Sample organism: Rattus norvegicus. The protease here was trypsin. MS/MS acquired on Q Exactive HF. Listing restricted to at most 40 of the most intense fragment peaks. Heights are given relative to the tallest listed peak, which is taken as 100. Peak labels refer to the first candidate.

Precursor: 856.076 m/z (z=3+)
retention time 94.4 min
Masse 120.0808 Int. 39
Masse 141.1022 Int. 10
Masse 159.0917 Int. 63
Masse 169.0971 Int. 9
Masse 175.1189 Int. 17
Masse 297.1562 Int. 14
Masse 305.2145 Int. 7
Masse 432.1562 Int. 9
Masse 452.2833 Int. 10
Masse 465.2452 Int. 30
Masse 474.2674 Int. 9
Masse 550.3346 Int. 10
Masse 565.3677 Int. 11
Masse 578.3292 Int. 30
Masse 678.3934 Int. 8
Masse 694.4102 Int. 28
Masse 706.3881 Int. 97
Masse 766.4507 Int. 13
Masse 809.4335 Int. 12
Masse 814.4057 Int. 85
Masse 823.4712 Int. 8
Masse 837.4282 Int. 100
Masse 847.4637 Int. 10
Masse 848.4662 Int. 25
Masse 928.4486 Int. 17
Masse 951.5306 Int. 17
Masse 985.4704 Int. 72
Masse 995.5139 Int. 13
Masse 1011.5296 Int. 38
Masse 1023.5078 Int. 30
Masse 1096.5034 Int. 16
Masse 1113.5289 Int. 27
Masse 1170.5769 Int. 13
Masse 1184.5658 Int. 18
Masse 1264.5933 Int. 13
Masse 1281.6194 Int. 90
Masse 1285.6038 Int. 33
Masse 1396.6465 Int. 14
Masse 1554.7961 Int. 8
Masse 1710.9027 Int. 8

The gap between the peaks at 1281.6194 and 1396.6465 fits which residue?
The spacing of 115.0271 matches aspartate (D), whose residue mass is 115.0269.

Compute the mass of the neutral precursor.
In daltons, 2565.206, from (m/z − 1.00728) × 3.

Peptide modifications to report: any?
Yes, list a TMTpro tag on the N-terminus and carbamidomethylation on C1.

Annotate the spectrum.
175.12 [y1] | 474.27 [y4] | 814.41 [y7] | 928.45 [y8] | 985.47 [y9] | 1113.53 [y10] | 1184.57 [y11] | 1281.62 [y12] | 1396.65 [y13] | 465.25 [b1] | 578.33 [b2] | 706.39 [b3] | 837.43 [b4] | 1023.51 [b5] | 1170.58 [b6] | 1285.60 [b7] | 1096.50 [y10-NH3] | 1264.59 [y12-NH3] | 550.33 [a2] | 678.39 [a3] | 809.43 [a4] | 995.51 [a5] | 141.10 [PA-CO internal] | 169.10 [PA internal] | 297.16 [PAQ internal] | 120.08 [F immonium] | 159.09 [W immonium] | 305.21 [cleaved tag]

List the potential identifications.
(tmtpro)-C(cam)IQMWFDPAQGNPNEEVAR (0.99)